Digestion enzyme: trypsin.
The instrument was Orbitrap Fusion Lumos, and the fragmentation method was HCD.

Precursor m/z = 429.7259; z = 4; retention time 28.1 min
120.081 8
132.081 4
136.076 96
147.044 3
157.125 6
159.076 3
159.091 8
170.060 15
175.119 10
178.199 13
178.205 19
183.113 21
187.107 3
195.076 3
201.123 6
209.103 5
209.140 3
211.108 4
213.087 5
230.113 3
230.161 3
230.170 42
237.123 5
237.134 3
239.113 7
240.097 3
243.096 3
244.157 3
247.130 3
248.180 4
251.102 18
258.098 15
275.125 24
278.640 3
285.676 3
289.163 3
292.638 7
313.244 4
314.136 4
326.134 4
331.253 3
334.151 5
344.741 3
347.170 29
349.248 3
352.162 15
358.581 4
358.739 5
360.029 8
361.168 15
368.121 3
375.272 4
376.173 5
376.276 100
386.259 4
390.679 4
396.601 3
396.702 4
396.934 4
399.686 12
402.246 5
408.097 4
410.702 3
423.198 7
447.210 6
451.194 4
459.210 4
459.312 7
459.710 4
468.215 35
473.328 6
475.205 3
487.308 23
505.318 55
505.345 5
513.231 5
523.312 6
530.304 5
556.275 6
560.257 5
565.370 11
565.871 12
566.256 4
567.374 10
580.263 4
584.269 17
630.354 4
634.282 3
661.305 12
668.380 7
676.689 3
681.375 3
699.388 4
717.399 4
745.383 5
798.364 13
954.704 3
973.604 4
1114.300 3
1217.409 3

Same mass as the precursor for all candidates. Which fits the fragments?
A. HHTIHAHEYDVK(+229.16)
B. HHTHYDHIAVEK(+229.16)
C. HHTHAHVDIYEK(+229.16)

Answer: C, HHTHAHVDIYEK(+229.16). The number of matched b and y ions is 3 for A, 5 for B and 11 for C.

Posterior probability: 99%
Fragment annotation: 136.08 is immonium Y | 209.10 is internal HA | 209.14 is internal HV-CO | 230.17 is whole tag | 237.13 is internal HV | 239.11 is internal HT | 244.16 is y2-H2O^2 | 247.13 is a2 | 275.13 is b2 | 292.64 is b5^2 | 352.16 is b6-H2O^2 | 361.17 is b6^2 | 376.17 is b3 | 376.28 is y1 | 410.70 is b7^2 | 423.20 is internal AHVD | 447.21 is internal HTHA | 459.21 is b8-H2O^2 | 459.71 is b8-H2O^2 M+1 | 468.22 is b8^2 | 487.31 is y2-H2O | 505.32 is y2 | 513.23 is b4 | 556.28 is a5 | 566.26 is b5-H2O | 584.27 is b5 | 668.38 is y3